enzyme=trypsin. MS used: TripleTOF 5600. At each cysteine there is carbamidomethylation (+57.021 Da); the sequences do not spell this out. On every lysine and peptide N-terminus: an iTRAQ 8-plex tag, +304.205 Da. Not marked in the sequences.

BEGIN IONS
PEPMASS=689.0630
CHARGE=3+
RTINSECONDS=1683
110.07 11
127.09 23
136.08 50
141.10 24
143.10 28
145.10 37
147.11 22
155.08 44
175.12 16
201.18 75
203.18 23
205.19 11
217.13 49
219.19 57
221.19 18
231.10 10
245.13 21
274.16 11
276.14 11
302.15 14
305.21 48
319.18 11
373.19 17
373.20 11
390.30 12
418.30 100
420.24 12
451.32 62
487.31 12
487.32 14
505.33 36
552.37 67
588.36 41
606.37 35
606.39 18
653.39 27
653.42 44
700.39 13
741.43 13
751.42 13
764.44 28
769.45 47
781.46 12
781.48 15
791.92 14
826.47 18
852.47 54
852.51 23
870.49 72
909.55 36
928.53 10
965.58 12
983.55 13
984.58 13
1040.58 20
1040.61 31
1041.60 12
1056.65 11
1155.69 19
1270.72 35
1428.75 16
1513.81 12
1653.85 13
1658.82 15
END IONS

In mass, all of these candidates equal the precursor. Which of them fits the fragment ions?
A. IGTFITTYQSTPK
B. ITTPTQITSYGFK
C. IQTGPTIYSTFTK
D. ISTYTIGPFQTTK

D; ISTYTIGPFQTTK.

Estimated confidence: very strong, 99%
Annotated peaks:
127.09,internal-GP-CO
136.08,immonium Y
155.08,internal-GP
217.13,internal-PF-CO
245.13,internal-PF
276.14,internal-FQ
302.15,internal-GPF
305.21,cleaved tag
373.19,internal-PFQ
390.30,a1
418.30,b1
451.32,y1
487.32,b2-H2O
505.33,b2
552.37,y2
588.36,b3-H2O
606.37,b3
653.42,y3
751.42,b4-H2O
764.44,y4-NH3
769.45,b4
781.48,y4
852.47,b5-H2O
870.49,b5
928.53,y5
965.58,b6-H2O
983.55,b6
1040.58,b7
1513.81,b11